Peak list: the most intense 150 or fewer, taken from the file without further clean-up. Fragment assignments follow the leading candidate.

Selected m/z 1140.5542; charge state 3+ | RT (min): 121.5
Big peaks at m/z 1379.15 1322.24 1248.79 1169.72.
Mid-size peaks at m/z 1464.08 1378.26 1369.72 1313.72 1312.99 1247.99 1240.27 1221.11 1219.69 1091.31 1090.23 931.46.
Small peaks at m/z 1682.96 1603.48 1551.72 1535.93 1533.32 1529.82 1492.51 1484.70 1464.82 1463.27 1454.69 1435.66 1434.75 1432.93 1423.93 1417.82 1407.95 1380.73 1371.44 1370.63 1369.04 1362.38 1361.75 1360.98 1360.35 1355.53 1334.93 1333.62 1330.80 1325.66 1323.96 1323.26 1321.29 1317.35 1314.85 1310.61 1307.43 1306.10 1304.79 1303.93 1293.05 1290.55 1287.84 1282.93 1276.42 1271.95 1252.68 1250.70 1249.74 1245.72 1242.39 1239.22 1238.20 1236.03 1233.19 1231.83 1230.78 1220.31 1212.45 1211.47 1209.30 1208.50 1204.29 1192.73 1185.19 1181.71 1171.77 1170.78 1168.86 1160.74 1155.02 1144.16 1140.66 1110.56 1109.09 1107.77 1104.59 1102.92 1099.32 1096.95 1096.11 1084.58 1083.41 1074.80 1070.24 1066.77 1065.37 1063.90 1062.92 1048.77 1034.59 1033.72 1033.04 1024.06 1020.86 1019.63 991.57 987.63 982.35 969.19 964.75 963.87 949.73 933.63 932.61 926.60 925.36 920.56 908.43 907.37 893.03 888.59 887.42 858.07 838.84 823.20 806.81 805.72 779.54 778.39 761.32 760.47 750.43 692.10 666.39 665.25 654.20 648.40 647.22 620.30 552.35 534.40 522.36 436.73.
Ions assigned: 931.46 y9, 887.42 y16(2+), 1033.04 y19(2+), 1090.23 y20(2+), 1219.69 y23(2+), 1247.99 y24(2+), 1378.26 y26(2+), 1434.75 y27(2+), 1463.27 y28(2+), 665.25 b6, 778.39 b7, 925.36 b8, 982.35 b9, 1083.41 b10, 1355.53 b13, 1239.22 y24-18(2+), 1312.99 y25-18(2+) or y25-17(2+), 666.39 b6+i, 779.54 b7+i, 932.61 y9+i, 1084.58 b10+i
Best hit: DTFMGIIFGTGTNGAYVEQMNQIPKLAGKC(cam)TG 90%
Precursor mass error: +1.4 ppm; Bonds covered: 11 of 31; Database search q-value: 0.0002; From protein: Hexokinase-2 (hxk2, P50521); Protein's organism: Schizosaccharomyces pombe; Observed mass: 3418.641 Da; Stretches of unproven order: D1-M4, G11-T12, G14-Y16, V17-I23, P24-G32

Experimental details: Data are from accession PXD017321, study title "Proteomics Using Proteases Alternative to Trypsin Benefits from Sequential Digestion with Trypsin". Sample origin: Schizosaccharomyces pombe OY26. The instrument was LTQ Orbitrap Elite, and the fragmentation method was CID. MS2 resolution: low (0.5 m/z tolerance).